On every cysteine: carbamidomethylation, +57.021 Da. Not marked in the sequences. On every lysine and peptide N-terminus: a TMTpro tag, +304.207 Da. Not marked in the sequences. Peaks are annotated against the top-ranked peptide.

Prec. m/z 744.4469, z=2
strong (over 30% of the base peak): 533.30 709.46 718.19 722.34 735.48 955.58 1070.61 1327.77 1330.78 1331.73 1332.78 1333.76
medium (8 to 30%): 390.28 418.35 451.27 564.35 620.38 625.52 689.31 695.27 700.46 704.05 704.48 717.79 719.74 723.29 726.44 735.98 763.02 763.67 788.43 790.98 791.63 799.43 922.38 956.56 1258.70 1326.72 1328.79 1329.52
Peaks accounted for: 700.46 [y7], 799.43 [y8 +V], 955.58 [y10 +GV], 1070.61 [y11 +D], 418.35 [b1 +I], 533.30 [b2 +D], 689.31 [b4 +GV], 788.43 [b5 +V], 390.28 [a1], 735.48 [parent-H2O^2+], 956.56 [y10 13C]
Proposed sequence: IDGVVLNAGIGR
P(correct): 0.90
Not ruled out: none found
Chemical formula: C59[13C]7H115N17[15N]2O19
Calculated mass: 1486.8792 Da
Intensity explained: 33%
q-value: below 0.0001
Protein's organism: Streptomyces formicae

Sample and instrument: Sample species: Streptomyces formicae. Experimental condition: material: whole-cell biomass; medium: SFM agar; time: 5 days growth. Proteolytic enzyme: trypsin. The instrument was Orbitrap Eclipse, and the fragmentation method was CID. MS2 resolution: low (0.5 m/z tolerance).